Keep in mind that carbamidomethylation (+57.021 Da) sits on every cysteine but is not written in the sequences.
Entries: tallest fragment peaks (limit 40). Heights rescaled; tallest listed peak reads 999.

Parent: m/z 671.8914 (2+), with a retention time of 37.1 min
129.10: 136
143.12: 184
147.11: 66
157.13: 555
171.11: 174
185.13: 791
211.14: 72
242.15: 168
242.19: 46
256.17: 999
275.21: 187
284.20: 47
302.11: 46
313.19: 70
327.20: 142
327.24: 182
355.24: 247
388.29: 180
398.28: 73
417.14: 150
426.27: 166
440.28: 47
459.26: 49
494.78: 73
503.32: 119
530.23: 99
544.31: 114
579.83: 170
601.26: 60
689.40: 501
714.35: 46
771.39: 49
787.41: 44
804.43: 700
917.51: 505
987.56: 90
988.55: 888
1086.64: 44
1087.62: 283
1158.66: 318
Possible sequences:
* ALAVALN(deam)WDIKK 0.99
Modified residues: deamidation on N7
Chemical formula: C63H103N15O17
Matched intensity: 93%
Bonds covered: 10 of 11
Source protein: DNA fragmentation factor subunit alpha (DFFA, O00273)
Order taken from the database: A1-L2
Labelled peaks: 147.11 is y1; 275.21 is y2; 388.29 is y3; 503.32 is y4; 689.40 is y5; 804.43 is y6; 917.51 is y7; 459.26 is y7^2; 988.55 is y8; 494.78 is y8^2; 1087.62 is y9; 544.31 is y9^2; 1158.66 is y10; 579.83 is y10^2; 185.13 is b2; 256.17 is b3; 355.24 is b4; 426.27 is b5; 129.10 is y1-18; 157.13 is a2; 327.24 is a4; 398.28 is a5; 143.12 is int(AV-28); 171.11 is int(AV); 242.15 is int(AVA); 242.19 is int(IK); 284.20 is int(LAV); 302.11 is int(N(deam)W); 417.14 is int(N(deam)WD); 530.23 is int(LN(deam)WD)

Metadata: Sample organism: Homo sapiens. Protease used: trypsin. Acquired with HCD fragmentation.